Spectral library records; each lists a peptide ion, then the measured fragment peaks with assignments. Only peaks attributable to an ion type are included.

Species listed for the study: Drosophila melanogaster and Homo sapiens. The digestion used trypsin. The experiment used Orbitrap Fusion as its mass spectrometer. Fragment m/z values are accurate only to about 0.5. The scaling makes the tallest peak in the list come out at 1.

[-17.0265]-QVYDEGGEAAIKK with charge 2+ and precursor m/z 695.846
	129.1 0.49 [y1-H2O]
	136.1 1.00 [Imm-Y]
	147.1 0.30 [y1]
	258.1 0.10 [y2-NH3]
	275.2 0.40 [y2]
	374.0 0.14 [b3]
	388.2 0.20 [y3]
	451.6 0.30 [y9 2+]
	459.3 0.15 [y4]
	461.1 0.10 [a4]
	489.1 0.28 [b4]
	509.3 0.29 [y10 2+]
	530.3 0.17 [y5]
	590.9 0.33 [y11 2+]
	659.4 0.10 [y6]
	686.8 0.31 [precursor-H2O 2+]
	716.3 0.24 [y7]
	717.3 0.09 [y7 iso1]
	732.1 0.11 [b7]
	773.4 0.82 [y8]
	774.3 0.25 [y8 iso1]
	884.4 0.13 [y9-H2O]
	902.4 0.34 [y9]
	903.4 0.17 [y9 iso1]
	932.2 0.09 [b9]
	999.4 0.09 [y10-H2O]
	1017.4 0.33 [y10]
Confidence: 99%

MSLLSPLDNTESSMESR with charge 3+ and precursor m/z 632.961
	175.1 0.22 [y1]
	219.1 0.24 [b2]
	262.1 0.33 [y2]
	314.1 0.56 [b3-H2O]
	332.1 0.27 [b3]
	391.1 0.20 [y3]
	413.1 0.16 [y7 2+]
	417.1 0.11 [a4]
	522.1 0.24 [y4]
	523.0 0.09 [y4 iso1]
	532.2 0.10 [b5]
	537.1 0.10 [b10 2+]
	609.2 0.37 [y5]
	610.2 0.14 [y5 iso1]
	611.2 0.29 [b6-H2O]
	612.2 0.12 [b6-H2O iso1]
	674.3 0.32 [y12-H2O 2+]
	683.3 0.21 [y12 2+]
	696.2 1.00 [y6]
	697.2 0.26 [y6 iso1]
	807.2 0.11 [y7-H2O]
	825.2 0.52 [y7]
	826.2 0.22 [y7 iso1]
	926.3 0.16 [y8]
	1040.3 0.09 [y9]
	1155.3 0.16 [y10]
Confidence: 99%